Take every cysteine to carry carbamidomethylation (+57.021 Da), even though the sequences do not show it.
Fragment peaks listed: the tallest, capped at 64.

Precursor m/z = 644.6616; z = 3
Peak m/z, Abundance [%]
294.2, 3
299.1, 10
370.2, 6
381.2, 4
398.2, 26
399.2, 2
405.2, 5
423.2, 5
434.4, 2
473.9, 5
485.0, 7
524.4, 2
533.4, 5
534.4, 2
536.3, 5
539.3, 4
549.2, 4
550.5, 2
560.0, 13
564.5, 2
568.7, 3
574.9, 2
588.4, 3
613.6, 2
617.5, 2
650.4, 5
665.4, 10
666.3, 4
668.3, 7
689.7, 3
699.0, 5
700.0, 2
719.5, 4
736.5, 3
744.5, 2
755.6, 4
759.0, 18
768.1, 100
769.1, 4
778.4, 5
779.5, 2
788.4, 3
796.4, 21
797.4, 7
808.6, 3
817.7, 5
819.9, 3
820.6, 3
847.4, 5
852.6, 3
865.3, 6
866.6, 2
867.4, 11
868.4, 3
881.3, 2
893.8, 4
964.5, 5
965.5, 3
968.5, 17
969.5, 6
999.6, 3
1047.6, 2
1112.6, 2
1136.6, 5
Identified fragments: 294.2 -> y2 +FK, 423.2 -> y3 +E, 536.3 -> y4 +L, 665.4 -> y5 +E, 796.4 -> y6 +M, 867.4 -> y7 +A, 968.5 -> y8 +T, 719.5 -> y13^2, 768.1 -> y14^2 +P, 299.1 -> b3 +LGQ, 398.2 -> b4 +V, 964.5 -> b10, 1136.6 -> b12 +TA, 819.9 -> b16^2, 759.0 -> y14-H2O^2, 381.2 -> b4-NH3, 847.4 -> b9-H2O, 1047.6 -> b11-H2O, 560.0 -> b12-H2O^2, 399.2 -> b4 13C, 666.3 -> y5 13C, 797.4 -> y6 13C, 868.4 -> y7 13C, 965.5 -> b10 13C, 969.5 -> y8 13C
Leading candidate: LGQVPPGESVTAMELEFK
Posterior probability: 0.99
Modifications: none | Formula: C86H138N20O28S | Error: -4.2 ppm | Cleavages seen: 10 of 17 | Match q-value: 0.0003 | Order not shown by the fragments: L1-Q3, P6-V10, F17-K18

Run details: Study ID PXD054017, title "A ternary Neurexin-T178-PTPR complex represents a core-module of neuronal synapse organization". The study covers Mus musculus and Rattus norvegicus. Sample details: material: brain membrane fraction; treatment: affinity purification with anti-PTPRS; method: Orbitrap Elite, CID top10. Proteins were subjected to digestion with trypsin. MS/MS fragmentation: CID. Fragment m/z values are accurate only to about 0.5.